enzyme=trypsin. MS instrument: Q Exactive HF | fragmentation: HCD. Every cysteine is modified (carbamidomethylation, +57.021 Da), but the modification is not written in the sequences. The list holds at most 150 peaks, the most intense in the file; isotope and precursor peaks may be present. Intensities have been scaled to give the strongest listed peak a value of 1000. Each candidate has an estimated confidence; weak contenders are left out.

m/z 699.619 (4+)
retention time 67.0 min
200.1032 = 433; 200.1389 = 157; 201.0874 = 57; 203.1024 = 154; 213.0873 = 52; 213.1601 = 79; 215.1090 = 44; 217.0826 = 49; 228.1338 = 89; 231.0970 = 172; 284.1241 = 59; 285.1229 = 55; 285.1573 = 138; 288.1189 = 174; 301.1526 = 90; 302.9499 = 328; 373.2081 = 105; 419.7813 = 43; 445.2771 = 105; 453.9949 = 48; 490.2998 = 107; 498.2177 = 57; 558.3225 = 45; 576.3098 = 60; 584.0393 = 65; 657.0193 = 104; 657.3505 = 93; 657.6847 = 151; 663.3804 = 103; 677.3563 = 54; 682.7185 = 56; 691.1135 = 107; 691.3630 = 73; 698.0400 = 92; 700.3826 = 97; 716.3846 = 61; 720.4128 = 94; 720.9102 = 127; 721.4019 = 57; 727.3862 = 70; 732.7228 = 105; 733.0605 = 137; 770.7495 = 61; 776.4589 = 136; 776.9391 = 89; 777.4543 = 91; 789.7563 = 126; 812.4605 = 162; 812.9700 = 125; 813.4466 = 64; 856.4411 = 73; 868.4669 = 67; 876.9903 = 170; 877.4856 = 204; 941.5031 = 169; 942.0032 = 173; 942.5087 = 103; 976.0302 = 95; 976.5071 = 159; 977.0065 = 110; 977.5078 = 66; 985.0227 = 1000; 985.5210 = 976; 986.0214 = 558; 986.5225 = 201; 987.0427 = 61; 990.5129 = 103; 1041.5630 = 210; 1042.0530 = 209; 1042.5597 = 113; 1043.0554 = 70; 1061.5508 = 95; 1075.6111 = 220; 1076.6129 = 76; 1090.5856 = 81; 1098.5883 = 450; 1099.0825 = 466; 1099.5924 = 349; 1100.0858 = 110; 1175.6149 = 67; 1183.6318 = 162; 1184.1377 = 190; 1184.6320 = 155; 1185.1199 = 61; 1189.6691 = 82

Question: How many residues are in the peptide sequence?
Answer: 26 amino acid residues.

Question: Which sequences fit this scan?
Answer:
1. AQTEGINISEEALNHLGEIGTKTTLR | high

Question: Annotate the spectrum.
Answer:
b2	200.10
internal IN-28	200.14
internal EA	201.09
internal TT	203.10
internal TE-18	213.09
internal SE	217.08
internal IN	228.13
internal TE	231.10
b3-17	284.12
internal GIN	285.16
internal TEG	288.12
b3	301.15
y8^2	445.28
y4	490.30
y18^3	657.02
y18^3+i	657.35
y18^3+2i	657.68
y12^2	663.38
y13^2	720.41
y13^2+i	720.91
y20^3	732.72
y20^3+i	733.06
y7	776.46
y14^2	776.94
y15^2	812.46
y16-17^2	868.47
y16^2	876.99
y16^2+i	877.49
y17^2	941.50
y17^2+i	942.00
y17^2+2i	942.51
y18-18^2	976.03
y18-17^2	976.51
y18-17^2+i	977.01
y18-17^2+2i	977.51
y18^2	985.02
y18^2+i	985.52
y18^2+2i	986.02
y18^2+3i	986.52
y19^2	1041.56
y10	1075.61
y10+i	1076.61
y20^2	1098.59
y20^2+i	1099.08
y20^2+2i	1099.59
y20^2+3i	1100.09
y22^2	1183.63
y22^2+i	1184.14
y22^2+2i	1184.63

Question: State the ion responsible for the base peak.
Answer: m/z 985.0227 = y18^2; the last 18 residues (SEEALNHLGEIGTKTTLR), charge 2+.

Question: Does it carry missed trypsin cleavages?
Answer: 1 missed: after K22.

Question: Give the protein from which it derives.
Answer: RuvB-like 1 (RUVBL1, Q9Y265), residues 379 to 404.

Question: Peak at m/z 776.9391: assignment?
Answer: Assignment for m/z 776.9391: y14^2, i.e. the last 14 residues (LNHLGEIGTKTTLR), charge 2+.